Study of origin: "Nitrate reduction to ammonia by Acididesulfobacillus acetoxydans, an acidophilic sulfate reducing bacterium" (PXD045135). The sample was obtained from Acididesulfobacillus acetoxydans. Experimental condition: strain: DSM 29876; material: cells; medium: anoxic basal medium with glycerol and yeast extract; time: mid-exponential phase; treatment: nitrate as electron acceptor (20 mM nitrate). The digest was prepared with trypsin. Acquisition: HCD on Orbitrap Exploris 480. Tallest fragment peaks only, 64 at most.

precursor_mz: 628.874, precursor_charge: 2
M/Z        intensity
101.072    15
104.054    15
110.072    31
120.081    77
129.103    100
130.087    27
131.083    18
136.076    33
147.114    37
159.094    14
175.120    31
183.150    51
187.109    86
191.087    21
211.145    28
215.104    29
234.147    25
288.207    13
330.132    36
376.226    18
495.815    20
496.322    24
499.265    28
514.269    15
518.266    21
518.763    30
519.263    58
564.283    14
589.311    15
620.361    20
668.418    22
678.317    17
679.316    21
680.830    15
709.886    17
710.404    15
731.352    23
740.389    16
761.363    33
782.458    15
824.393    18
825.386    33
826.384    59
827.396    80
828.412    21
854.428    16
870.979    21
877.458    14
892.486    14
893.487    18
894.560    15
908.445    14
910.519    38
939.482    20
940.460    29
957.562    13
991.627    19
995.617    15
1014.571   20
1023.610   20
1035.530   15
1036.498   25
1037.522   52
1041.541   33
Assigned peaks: {"101.072": "imm(Q)", "129.103": "y1-H2O+", "130.087": "y1-NH3+", "147.114": "y1+", "234.147": "y2+", "620.361": "precursor-NH3++", "668.418": "b6+", "782.458": "b7+", "893.487": "b8-NH3+", "910.519": "b8+", "1023.610": "b9+"}
Ranking:
- RGLDILNQISK	0.90
Calculated mass: 1255.7248 Da; Share of listed intensity explained: 19%; Measured neutral mass: 1255.733 Da; Order not shown by the fragments: R1-L6